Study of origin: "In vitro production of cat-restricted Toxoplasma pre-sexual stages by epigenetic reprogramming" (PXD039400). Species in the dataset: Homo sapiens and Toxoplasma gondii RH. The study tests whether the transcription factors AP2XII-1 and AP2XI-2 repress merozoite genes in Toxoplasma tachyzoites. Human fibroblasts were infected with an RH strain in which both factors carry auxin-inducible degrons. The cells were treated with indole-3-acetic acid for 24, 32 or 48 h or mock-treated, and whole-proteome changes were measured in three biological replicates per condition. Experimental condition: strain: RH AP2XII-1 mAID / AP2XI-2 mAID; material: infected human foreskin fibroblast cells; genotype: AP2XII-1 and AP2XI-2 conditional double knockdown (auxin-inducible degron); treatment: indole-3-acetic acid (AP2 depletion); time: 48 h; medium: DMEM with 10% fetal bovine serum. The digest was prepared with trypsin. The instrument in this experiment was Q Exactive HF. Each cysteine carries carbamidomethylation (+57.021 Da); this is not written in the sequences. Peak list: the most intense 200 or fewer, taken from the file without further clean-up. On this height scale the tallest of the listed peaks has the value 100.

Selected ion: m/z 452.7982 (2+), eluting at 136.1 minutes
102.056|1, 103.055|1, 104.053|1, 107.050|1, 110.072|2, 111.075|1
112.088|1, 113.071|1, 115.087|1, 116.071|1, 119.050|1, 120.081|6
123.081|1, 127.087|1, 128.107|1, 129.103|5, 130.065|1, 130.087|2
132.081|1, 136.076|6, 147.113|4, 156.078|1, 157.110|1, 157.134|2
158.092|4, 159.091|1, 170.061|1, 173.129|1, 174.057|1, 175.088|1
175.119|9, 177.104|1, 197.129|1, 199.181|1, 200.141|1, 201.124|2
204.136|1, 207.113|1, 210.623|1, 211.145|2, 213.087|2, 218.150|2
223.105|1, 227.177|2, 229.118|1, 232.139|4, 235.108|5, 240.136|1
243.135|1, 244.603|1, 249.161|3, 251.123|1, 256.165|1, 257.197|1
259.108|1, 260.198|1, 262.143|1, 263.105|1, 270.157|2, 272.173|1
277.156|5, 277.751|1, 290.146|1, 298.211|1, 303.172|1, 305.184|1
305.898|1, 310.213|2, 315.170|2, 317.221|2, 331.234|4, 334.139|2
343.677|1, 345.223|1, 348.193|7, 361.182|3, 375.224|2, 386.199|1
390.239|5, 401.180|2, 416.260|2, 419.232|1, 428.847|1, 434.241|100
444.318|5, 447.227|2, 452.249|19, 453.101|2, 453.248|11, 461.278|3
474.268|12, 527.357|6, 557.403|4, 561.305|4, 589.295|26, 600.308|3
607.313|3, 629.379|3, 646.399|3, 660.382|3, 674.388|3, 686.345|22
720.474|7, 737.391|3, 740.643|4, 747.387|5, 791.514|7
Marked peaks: 147.113: y1, 218.150: y2, 331.234: y3, 444.318: y4, 557.403: y5, 720.474: y6, 791.514: y7, 348.193: b3, 461.278: b4, 129.103: y1-H2O, 130.087: y1-NH3, 200.141: y2-H2O, 201.124: y2-NH3, 157.134: a2, 136.076: imm(Y)
Proposed sequence: LAYLLLAK
Confidence in the match: 0.99
Elemental formula: C45H77N9O10
Theoretical neutral mass: 903.5793 Da
Explained intensity: 15%
Bonds covered: 7 of 7
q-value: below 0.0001
Source protein: HEAT repeat-containing protein (BN1205_024070, B9PGR6)
Protein positions: 52-59
Precursor neutral mass: 903.582 Da
Residues the ladder does not order: none